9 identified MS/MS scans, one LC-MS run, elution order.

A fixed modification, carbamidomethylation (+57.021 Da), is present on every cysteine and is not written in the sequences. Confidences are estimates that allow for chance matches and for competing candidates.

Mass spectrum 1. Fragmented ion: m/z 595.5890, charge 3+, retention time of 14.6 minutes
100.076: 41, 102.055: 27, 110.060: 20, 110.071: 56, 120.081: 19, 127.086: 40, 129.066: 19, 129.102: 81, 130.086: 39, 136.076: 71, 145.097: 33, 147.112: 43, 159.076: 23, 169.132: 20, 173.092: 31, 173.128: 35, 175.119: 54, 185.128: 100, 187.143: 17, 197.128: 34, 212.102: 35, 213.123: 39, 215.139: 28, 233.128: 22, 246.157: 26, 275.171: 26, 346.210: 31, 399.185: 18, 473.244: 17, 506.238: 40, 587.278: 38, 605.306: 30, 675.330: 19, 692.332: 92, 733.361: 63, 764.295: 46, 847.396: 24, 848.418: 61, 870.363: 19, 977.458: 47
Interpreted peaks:
- 147.11: y1 +K
- 275.17: y3 +GA
- 346.21: y4 +A
- 506.24: y5 +C
- 605.31: y6 +V
- 173.09: b2 +AT
- 870.36: b9
- 129.10: y1-18
- 130.09: y1-17
- 145.10: a2
- 102.06: imm E
- 110.07: imm H
- 136.08: imm Y
Possible sequences:
1. ATTGDHSAEYM(ox)VCAGAK, probability 90%
Mods: oxidation on M11
Formula: C72H113N21O28S2
Monoisotopic mass: 1783.7505 Da
Source protein: Pirin N-terminal domain-containing protein (PTTT1_LOCUS19185, A0A8J9S529)

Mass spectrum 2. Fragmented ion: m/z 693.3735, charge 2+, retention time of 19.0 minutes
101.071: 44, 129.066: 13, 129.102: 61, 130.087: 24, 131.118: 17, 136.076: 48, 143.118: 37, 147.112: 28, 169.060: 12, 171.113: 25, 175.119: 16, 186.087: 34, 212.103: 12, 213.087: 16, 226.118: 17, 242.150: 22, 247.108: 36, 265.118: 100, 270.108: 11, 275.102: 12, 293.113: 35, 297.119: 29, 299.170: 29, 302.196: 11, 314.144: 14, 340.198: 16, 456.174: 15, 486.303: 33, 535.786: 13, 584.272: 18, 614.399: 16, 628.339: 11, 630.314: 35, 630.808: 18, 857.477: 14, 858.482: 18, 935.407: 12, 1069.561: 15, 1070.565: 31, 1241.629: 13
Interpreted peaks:
- 147.11: y1 +K
- 171.11: b2 +AV
- 299.17: b3 +Q
- 129.10: y1-18
- 130.09: y1-17
- 1069.56: y10-18
- 1070.57: y10-17
- 535.79: y10-17(2+)
- 143.12: a2
- 101.07: imm Q
Possible sequences:
1. AVQATNQNLEAVK, probability 90%
Mods: none
Formula: C58H100N18O21
Monoisotopic mass: 1384.7310 Da
Source protein: Prefoldin subunit 5 (PTTT1_LOCUS51950, A0A8J9SGY5)

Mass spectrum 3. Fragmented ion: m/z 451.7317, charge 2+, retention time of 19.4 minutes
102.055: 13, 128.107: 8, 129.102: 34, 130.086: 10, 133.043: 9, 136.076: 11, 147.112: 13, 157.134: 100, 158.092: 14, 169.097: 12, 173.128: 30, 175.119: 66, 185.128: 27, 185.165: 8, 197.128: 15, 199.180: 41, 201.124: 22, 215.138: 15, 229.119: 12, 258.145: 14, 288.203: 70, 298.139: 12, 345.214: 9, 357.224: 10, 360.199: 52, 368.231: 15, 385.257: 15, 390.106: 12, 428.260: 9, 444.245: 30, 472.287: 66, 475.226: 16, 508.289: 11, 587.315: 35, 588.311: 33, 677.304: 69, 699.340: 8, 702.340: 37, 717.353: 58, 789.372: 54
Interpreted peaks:
- 175.12: y1 +R
- 288.20: y2 +L
- 385.26: y3 +P
- 472.29: y4 +S
- 587.32: y5 +D
- 702.34: y6 +D
- 789.37: y7 +S
- 201.12: b2 +LS
- 158.09: y1-17
- 368.23: y3-17
- 298.14: b3-18
- 173.13: a2
Possible sequences:
1. LSDDSPLR, probability 99%
Mods: none
Formula: C37H63N11O15
Monoisotopic mass: 901.4505 Da
Source protein: Uncharacterized protein (PTTT1_LOCUS55612, A0A8J9THA9)

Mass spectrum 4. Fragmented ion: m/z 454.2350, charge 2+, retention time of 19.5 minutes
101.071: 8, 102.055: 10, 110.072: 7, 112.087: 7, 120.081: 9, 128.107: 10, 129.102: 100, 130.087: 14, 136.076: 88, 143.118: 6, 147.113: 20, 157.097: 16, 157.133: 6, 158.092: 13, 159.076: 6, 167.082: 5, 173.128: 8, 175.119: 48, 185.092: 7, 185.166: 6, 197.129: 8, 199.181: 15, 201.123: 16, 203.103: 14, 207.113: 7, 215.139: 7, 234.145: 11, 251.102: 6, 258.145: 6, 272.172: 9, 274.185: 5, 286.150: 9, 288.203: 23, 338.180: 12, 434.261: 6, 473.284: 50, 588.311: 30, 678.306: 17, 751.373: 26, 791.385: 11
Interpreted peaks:
- 175.12: y1 +R
- 473.28: y4 +GIQ
- 588.31: y5 +D
- 751.37: y6 +Y
- 157.10: b2 +GV
- 158.09: y1-17
- 286.15: y2-17
- 129.10: a2
- 101.07: imm Q
- 112.09: imm R-17
- 136.08: imm Y
Possible sequences:
1. GVYDGIQR, probability 95%
Mods: none
Formula: C39H62N12O13
Monoisotopic mass: 906.4559 Da
Source protein: Uncharacterized protein (PTTT1_LOCUS8858, A0A8J9X1G0)

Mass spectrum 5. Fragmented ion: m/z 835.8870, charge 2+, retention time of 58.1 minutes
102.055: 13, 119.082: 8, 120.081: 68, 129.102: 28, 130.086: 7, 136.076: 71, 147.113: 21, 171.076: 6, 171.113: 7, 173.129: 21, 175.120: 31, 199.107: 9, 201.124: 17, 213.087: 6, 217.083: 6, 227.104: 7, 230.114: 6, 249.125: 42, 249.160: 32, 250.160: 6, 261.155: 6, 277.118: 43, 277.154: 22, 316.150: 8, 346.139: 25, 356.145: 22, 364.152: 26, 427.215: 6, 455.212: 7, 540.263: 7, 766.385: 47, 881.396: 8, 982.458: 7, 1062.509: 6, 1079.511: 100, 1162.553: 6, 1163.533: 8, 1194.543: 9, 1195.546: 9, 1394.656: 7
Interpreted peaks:
- 175.12: y1 +R
- 766.39: y7
- 982.46: y9 +TD
- 1079.51: y10 +P
- 540.26: y10(2+)
- 1194.54: y11 +D
- 1394.66: y13 +SL
- 277.12: b2 +FE
- 364.15: b3 +S
- 346.14: b3-18
- 249.13: a2
- 171.11: PT-28 internal
- 173.13: SL-28 internal
- 199.11: PT internal
- 201.12: SL internal
- 213.09: DP internal
- 217.08: ES internal
- 230.11: TQ internal
- 316.15: SLD internal
- 102.06: imm E
- 120.08: imm F
- 1195.55: y11+i
Possible sequences:
1. FESLDPTDGFGTQTR, probability 99%
Mods: none
Formula: C72H107N19O27
Monoisotopic mass: 1669.7584 Da
Source protein: NADH dehydrogenase subunit 11 (nad11-b, F1DGQ3)

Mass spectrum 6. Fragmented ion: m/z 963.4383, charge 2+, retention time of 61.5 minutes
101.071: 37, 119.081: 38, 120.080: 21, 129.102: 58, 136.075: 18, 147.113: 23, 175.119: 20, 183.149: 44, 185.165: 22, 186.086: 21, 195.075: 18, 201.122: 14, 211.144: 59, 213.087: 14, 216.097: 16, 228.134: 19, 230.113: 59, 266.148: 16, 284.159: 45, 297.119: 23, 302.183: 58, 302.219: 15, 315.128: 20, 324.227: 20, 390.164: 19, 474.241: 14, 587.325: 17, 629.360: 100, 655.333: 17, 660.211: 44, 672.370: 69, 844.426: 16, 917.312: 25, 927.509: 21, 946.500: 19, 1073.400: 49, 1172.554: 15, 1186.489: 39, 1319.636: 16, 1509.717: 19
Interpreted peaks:
- 175.12: y1 +R
- 474.24: y4 +NAN
- 587.33: y5 +L
- 844.43: y7 +QE
- 1172.55: y10 +DNV
- 1319.64: y11 +F
- 230.11: b2 +TQ
- 213.09: b2-17
- 101.07: imm Q
- 120.08: imm F
Possible sequences:
1. TQFDDFDNVQELNANR, probability 90%
Mods: none
Formula: C81H120N24O31
Monoisotopic mass: 1924.8551 Da
Source protein: DUF1995 domain-containing protein (PTTT1_LOCUS42469, A0A8J9TCQ9)

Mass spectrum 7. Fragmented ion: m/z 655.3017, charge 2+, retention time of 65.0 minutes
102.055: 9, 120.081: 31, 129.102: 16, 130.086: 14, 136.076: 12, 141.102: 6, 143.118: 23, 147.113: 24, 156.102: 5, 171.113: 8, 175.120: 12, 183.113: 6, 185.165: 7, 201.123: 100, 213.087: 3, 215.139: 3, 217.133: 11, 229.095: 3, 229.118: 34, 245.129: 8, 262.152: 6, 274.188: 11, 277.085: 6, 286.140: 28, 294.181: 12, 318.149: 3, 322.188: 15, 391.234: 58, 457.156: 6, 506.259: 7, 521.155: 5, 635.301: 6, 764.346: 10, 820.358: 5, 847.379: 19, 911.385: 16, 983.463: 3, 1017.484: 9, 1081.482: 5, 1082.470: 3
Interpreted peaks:
- 147.11: y1 +K
- 294.18: y2 +F
- 391.23: y3 +P
- 506.26: y4 +D
- 635.30: y5 +E
- 764.35: y6 +E
- 911.39: y7 +M(ox)
- 1081.48: y9 +GI
- 229.12: b2 +DL
- 286.14: b3 +G
- 129.10: y1-18
- 130.09: y1-17
- 847.38: y7-64
- 1017.48: y9-64
- 201.12: a2
- 143.12: LG-28 internal
- 171.11: LG internal
- 213.09: DP internal
- 217.13: PF-28 internal
- 245.13: PF internal
- 277.09: M(ox)E internal
- 318.15: GIM(ox) internal
- 521.16: M(ox)EED internal
- 102.06: imm E
- 120.08: imm F
Possible sequences:
1. DLGIM(ox)EEDPFK, probability 99%
Mods: oxidation on M5
Formula: C57H88N12O21S
Monoisotopic mass: 1308.5908 Da
Source protein: pyruvate, phosphate dikinase (PTTT1_LOCUS15500, A0A8J9X186)

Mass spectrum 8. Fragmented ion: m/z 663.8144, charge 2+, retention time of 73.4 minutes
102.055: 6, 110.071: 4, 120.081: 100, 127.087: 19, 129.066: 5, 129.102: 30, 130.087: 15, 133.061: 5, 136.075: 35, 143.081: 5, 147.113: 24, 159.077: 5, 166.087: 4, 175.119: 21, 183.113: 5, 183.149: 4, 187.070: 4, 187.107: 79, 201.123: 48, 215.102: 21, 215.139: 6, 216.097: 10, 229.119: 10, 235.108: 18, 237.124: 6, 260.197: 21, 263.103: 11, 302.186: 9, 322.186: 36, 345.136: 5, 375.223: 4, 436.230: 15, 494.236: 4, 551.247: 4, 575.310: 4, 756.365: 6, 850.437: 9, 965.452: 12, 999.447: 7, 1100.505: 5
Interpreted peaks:
- 147.11: y1 +K
- 260.20: y2 +I
- 375.22: y3 +D
- 575.31: y5 +EA
- 850.44: y7 +FQ
- 965.45: y8 +D
- 215.10: b2 +DV
- 129.10: y1-18
- 130.09: y1-17
- 187.11: a2
- 159.08: AD-28 internal
- 187.07: AD internal
- 201.12: DI-28 internal
- 229.12: DI internal
- 235.11: FD-28 internal
- 263.10: FD internal
- 102.06: imm E
- 120.08: imm F
Possible sequences:
1. DVFDFQEADIK, probability 99%
Mods: none
Formula: C60H87N13O21
Monoisotopic mass: 1325.6139 Da
Source protein: Photosynthesis system II assembly factor Ycf48/Hcf136-like domain-containing protein (PTTT1_LOCUS40653, A0A8J9SFF9)

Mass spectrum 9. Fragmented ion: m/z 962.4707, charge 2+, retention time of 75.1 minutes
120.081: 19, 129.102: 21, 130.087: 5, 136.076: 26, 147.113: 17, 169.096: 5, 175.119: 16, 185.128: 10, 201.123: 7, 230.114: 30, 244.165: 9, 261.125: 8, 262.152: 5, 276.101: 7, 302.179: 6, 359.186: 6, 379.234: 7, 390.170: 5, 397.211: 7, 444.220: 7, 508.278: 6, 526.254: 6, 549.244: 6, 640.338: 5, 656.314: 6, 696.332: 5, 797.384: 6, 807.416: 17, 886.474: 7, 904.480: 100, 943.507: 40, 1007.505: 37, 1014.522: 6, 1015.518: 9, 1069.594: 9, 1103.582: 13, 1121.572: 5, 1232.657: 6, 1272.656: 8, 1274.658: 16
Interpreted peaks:
- 147.11: y1 +K
- 397.21: y3 +SY
- 526.25: y4 +E
- 807.42: y7 +PAL
- 904.48: y8 +P
- 1103.58: y10 +AQ
- 129.10: y1-18
- 130.09: y1-17
- 886.47: y8-18
- 1014.52: y9-18
- 1015.52: y9-17
- 230.11: a3
- 169.10: PA internal
- 185.13: LA internal
- 201.12: SL internal
- 379.23: PPAL internal
- 508.28: PPALE internal
- 120.08: imm F
- 136.08: imm Y
Possible sequences:
1. AADSFESLAQPPALESYK, probability 90%
Mods: none
Formula: C86H130N20O30
Monoisotopic mass: 1922.9262 Da
Source protein: Plastid lipid-associated protein/fibrillin conserved domain-containing protein (PTTT1_LOCUS54028, A0A8J9SJ76)

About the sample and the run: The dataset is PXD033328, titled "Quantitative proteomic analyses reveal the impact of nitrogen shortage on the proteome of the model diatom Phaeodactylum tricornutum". The biological material was derived from Phaeodactylum tricornutum. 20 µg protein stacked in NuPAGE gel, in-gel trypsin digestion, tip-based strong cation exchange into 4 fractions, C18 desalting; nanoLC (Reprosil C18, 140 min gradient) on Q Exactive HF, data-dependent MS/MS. Recorded for this sample: strain: Pt1 CCMP2561; material: cells; time: 7 days. Proteolytic enzyme: trypsin. Fragment spectra were generated by HCD and measured on Q Exactive HF.